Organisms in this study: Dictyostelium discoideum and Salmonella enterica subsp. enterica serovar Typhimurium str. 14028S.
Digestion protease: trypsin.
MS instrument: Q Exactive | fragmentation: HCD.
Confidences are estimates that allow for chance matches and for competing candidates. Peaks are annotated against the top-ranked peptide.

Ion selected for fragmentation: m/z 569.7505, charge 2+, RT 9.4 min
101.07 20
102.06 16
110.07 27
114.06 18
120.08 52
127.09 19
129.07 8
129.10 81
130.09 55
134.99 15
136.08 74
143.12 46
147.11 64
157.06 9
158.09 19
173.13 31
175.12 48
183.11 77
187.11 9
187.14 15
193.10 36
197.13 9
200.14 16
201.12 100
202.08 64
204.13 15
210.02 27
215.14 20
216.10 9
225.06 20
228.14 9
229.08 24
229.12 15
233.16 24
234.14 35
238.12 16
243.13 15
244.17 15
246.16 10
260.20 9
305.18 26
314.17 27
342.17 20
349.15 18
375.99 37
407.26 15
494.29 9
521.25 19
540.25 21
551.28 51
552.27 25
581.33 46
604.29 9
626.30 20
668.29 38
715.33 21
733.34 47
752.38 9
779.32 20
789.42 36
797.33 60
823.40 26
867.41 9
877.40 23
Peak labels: immonium E 102.06, b1+ 114.06, y1-H2O+ 129.10, y1-NH3+ 130.09, y1+ 147.11, b2+ 229.08, y2+ 234.14, y3+ 305.18, a3+ 314.17, b3+ 342.17, y5+ 521.25, y6-CH4SO+ 604.29, y6+ 668.29, y7-CH4SO+ 733.34, y7-H2O+ 779.32, y7+ 797.33
Candidates:
- (+42.01)-ADIEM(+15.99)SEASK (confidence 99%)
Chemical formula: C45H75N11O21S; Calculated monoisotopic mass: 1137.4860 Da; Intensity explained: 31%; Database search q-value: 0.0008; Species: Dictyostelium discoideum; Observed mass: 1137.486 Da